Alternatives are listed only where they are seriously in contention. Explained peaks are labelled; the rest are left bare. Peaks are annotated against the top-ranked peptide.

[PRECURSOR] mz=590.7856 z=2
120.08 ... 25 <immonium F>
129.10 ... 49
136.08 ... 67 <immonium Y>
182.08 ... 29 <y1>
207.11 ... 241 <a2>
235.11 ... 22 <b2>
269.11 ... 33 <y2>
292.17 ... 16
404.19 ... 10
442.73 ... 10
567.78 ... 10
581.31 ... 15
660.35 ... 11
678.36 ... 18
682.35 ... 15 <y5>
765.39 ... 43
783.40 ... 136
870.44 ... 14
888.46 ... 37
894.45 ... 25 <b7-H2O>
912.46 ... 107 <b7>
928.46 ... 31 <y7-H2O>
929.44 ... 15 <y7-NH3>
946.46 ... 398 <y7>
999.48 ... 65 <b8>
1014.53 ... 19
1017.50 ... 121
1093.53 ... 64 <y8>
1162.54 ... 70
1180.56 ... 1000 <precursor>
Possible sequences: {"SFYTRKESY": "99%"}
Modifications: none; Calculated monoisotopic mass: 1179.5560 Da; Matched intensity: 79%; Cleavages seen: 5 of 8; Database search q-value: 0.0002; From protein: Voltage-dependent calcium channel subunit alpha-2/delta-2 (CACNA2D2, Q9NY47); Location: 930-938; Neutral mass: 1179.557 Da
Apparently also in the isolation window: YKLDKQHTF (2+), giving 292.17 is b2; 404.19 is y3; 660.35 is y5; 888.46 is y7; 1014.53 is b8

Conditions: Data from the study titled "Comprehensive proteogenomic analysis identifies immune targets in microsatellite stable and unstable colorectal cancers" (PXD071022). Organism(s): Homo sapiens. Sample conditions: material: primary tumor tissue (colon); clinical group: colorectal adenocarcinoma; extract: HLA class I peptides (W6/32 immunoprecipitation). Enzyme: none (no digestion step). The peptides were measured on Orbitrap Ascend.